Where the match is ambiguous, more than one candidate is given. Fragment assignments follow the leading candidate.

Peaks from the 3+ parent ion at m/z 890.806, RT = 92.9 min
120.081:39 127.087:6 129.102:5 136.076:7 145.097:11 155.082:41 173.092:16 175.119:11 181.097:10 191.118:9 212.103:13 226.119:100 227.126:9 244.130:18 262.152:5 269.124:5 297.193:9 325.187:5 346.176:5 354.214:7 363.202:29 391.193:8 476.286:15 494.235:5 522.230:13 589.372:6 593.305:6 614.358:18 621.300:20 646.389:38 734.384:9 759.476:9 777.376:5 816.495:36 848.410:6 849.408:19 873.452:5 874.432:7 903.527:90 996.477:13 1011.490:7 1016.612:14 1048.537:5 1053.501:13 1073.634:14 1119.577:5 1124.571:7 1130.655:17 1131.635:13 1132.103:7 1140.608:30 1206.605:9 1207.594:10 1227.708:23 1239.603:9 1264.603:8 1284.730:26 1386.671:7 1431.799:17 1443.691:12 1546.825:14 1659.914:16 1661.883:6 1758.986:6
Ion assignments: 175.119 is y1 +R, 262.152 is y2 +S, 363.202 is y3 +T, 476.286 is y4 +L, 589.372 is y5 +I, 646.389 is y6 +G, 759.476 is y7 +L, 816.495 is y8 +G, 903.527 is y9 +S, 1016.612 is y10 +I, 1073.634 is y11 +G, 1130.655 is y12 +G, 1227.708 is y13 +P, 614.358 is y13++, 1284.730 is y14 +G, 1431.799 is y15 +F, 1546.825 is y16 +D, 1659.914 is y17 +L, 1758.986 is y18 +V, 1140.608 is y23++, 173.092 is b2 +AT, 244.130 is b3 +A, 1011.490 is b10, 1124.571 is b11 +L, 1239.603 is b12 +D, 1386.671 is b13 +F, 1443.691 is b14 +G, 346.176 is y3-NH3, 155.082 is b2-H2O, 226.119 is b3-H2O, 145.097 is a2, 212.103 is int(GPG), 269.124 is int(GPGG), 325.187 is int(PGGI), 522.230 is int(PDATH), 621.300 is int(PDATHV), 120.081 is imm F
Candidates, best first:
1. ATAFPDATHVLDFGPGGISGLGILTSR: 0.99
Mods: none
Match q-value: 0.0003
Precursor neutral mass: 2669.396 Da
Order not shown by the fragments: A1-T2, P5-H9

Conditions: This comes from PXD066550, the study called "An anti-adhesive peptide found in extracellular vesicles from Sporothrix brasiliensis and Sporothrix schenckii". The biological material was derived from Sporothrix sp. The enzyme used for digestion was trypsin. Acquired on Orbitrap Exploris 480 with HCD.